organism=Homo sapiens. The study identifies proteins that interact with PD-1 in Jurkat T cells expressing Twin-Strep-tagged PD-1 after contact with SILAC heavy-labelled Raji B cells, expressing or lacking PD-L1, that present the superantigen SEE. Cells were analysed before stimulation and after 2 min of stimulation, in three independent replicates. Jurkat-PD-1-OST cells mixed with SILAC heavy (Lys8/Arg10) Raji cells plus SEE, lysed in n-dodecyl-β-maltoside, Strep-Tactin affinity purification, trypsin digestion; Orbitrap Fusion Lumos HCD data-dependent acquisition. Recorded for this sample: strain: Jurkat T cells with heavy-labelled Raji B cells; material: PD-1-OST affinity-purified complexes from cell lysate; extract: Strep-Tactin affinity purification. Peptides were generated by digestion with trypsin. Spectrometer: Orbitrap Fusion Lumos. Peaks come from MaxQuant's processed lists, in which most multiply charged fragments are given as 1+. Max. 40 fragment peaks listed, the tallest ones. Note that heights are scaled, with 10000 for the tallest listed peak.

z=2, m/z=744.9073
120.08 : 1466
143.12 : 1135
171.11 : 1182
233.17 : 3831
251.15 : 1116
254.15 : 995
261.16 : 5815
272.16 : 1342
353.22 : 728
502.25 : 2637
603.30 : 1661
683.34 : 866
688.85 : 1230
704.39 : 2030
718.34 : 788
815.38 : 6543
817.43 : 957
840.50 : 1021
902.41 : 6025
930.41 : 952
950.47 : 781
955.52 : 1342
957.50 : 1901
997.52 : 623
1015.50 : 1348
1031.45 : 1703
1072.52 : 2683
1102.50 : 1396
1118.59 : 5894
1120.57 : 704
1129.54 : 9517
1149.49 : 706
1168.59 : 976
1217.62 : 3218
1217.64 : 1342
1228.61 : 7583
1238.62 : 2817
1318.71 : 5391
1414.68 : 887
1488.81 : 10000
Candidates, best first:
1. AVTVYDK[Label:13C(6)15N(2)]PASFFK[Label:13C(6)15N(2)] | 0.99
Modifications: a heavy SILAC label on K7 and a heavy SILAC label on K13
Molecular formula: C59[13C]12H105N11[15N]4O19
Monoisotopic mass: 1487.7995 Da
Precursor mass error: +0.4 ppm
Explained intensity: 33%
Backbone bonds with an ion: 6 of 12
Annotated peaks: 704.39 y6+ | 840.50 y7+ | 955.52 y8+ | 1118.59 y9+ | 1217.64 y10+ | 1318.71 y11+ | 171.11 b2+ | 272.16 b3+ | 254.15 b3-H2O+ | 353.22 b4-H2O+ | 143.12 a2+ | 1488.81 parent+ | 120.08 imm. F